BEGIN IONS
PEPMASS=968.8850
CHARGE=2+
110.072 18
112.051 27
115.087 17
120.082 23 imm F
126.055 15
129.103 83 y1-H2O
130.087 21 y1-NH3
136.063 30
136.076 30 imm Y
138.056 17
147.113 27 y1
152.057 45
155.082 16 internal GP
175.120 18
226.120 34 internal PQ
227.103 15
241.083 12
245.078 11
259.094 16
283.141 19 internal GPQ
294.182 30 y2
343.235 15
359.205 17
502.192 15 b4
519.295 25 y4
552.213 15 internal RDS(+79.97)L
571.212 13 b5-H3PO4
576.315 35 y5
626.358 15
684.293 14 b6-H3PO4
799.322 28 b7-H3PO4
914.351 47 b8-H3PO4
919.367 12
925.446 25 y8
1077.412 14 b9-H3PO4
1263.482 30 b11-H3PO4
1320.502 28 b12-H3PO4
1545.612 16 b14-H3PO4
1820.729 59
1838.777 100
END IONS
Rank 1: DDRDS(+79.97)LDDYGEGPQFK
Chance of being right: 0.99
Calculated mass: 1935.7524 Da
Protein: Neuroglian-like (A0A913YNL4)
Protein positions: 1238-1253
Species: Exaiptasia diaphana
Observed mass: 1935.755 Da
Specificity: one end was not made by the enzyme

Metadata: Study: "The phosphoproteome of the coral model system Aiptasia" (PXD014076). Origin (species): Exaiptasia diaphana. Recorded for this sample: material: whole anemones; extract: TiO2 phosphopeptide enrichment after high pH fractionation. Enzyme: trypsin. Processing: isotope clusters collapsed and converted to charge 1; other peaks left as measured.